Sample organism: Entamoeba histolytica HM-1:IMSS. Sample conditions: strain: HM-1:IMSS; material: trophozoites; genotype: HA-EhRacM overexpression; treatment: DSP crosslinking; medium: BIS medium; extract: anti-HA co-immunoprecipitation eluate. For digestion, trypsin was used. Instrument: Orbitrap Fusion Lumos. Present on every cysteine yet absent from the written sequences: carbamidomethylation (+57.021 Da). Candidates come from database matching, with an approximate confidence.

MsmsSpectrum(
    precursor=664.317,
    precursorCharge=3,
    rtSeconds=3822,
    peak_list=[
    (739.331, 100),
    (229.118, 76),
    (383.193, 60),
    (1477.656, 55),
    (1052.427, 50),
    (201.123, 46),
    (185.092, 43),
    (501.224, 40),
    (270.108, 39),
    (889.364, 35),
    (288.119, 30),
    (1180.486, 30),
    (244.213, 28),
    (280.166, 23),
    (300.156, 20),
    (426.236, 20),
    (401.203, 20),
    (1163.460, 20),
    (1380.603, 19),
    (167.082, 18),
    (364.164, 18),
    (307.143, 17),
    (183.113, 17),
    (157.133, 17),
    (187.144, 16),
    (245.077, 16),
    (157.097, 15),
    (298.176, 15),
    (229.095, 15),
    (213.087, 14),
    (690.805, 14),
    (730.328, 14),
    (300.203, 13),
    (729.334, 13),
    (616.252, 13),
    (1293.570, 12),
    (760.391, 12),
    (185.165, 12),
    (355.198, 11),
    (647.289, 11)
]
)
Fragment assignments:
739.331  y12^2
229.118  b2
383.193  b4-18
1477.656  y12
1052.427  y8
201.123  a2
185.092  int(PS)
501.224  y4
270.108  int(DAT-18)
889.364  y7
288.119  int(DAT)
1180.486  y9
280.166  int(IPS-18)
300.156  b3
426.236  int(PSIQ)
401.203  b4
1163.460  y9-17
1380.603  y11
167.082  int(PS-18)
364.164  y3
307.143  y2
157.097  int(PS-28)
298.176  int(IPS)
690.805  y11^2
730.328  y12-18^2
729.334  y6
616.252  y5
1293.570  y10
647.289  y10^2
Call: IDATIPSIQYCLDHGCK, high
Mods: only the fixed ones; Molecular formula: C85H135N23O28S2; Intensity explained: 84%; From protein: Phosphoglycerate kinase (EHI_188180, C4M192); Species: Entamoeba histolytica; Stretches of unproven order: I1-D2, C16-K17